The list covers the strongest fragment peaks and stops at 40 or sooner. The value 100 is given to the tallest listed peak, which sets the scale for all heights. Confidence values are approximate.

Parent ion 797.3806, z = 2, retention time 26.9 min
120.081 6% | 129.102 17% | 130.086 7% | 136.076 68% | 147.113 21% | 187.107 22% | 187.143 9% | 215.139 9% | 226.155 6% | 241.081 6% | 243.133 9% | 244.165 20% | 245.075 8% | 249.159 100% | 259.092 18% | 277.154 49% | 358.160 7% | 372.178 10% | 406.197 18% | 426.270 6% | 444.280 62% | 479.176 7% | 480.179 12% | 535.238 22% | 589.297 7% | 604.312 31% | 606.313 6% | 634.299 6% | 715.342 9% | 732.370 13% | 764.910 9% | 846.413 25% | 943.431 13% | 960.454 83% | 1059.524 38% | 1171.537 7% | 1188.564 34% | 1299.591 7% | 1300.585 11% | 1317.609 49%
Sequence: YLEEVNNQC[+57.0215]PSLK - firm
PTMs: carbamidomethylation on C9
Precursor mass error: -2.4 ppm
Bonds covered: 9 of 12
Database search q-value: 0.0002
Order not fixed by the main ion series: Y1-L2, P10-L12
Marked peaks: {"y1": 147.113, "y4": 444.280, "y5": 604.312, "y6": 732.370, "y7": 846.413, "y8": 960.454, "y9": 1059.524, "y10": 1188.564, "y11": 1317.609, "b2": 277.154, "b3": 406.197, "b4": 535.238, "y1-H2O": 129.102, "y1-NH3": 130.086, "y4-H2O": 426.270, "y6-NH3": 715.342, "y8-NH3": 943.431, "y10-NH3": 1171.537, "y11-H2O": 1299.591, "y11-NH3": 1300.585, "a2": 249.159, "internal-LE-CO": 215.139, "internal-EE-H2O": 241.081, "internal-LE": 243.133, "internal-EE": 259.092, "internal-EEV": 358.160, "internal-LEE": 372.178, "imm Y": 136.076}

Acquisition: Proteins were subjected to digestion with trypsin. Fragmentation | HCD.